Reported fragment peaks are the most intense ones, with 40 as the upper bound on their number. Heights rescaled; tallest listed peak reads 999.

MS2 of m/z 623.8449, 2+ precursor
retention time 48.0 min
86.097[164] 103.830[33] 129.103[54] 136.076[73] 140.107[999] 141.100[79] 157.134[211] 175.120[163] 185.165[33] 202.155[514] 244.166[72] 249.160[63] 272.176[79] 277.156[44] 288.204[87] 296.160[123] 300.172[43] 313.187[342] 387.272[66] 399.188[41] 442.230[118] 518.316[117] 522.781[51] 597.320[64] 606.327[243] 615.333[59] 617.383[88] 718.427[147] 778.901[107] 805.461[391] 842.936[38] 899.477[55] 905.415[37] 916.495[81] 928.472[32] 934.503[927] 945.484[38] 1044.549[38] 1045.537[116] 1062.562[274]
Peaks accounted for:
  175.120 y1 +R
  288.204 y2 +L
  387.272 y3 +V
  518.316 y4 +M
  617.383 y5 +V
  718.427 y6 +T
  805.461 y7 +S
  934.503 y8 +E
  1062.562 y9 +Q
  313.187 b2 +K[Propionyl]Q
  442.230 b3 +E
  916.495 y8-H2O
  1044.549 y9-H2O
  1045.537 y9-NH3
  522.781 y9-H2O++
  296.160 b2-NH3
  157.134 a1
  615.333 p-NH3++
  86.097 imm L/I
Putative peptide: K[Propionyl]QESTVMVLR
Reliability: highly likely, 90%
Could also be: n/a
Precursor mass error: +0.1 ppm
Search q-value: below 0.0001
Taxon: Homo sapiens
Neutral mass: 1245.675 Da

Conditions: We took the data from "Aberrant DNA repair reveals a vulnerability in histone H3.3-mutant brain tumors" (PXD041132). The analysed material came from Homo sapiens. Sample details: strain: U2OS; material: cells (histone gel bands from total extract). Digested with trypsin. Mass spectrometer: Q Exactive HF. Fragmentation method: HCD.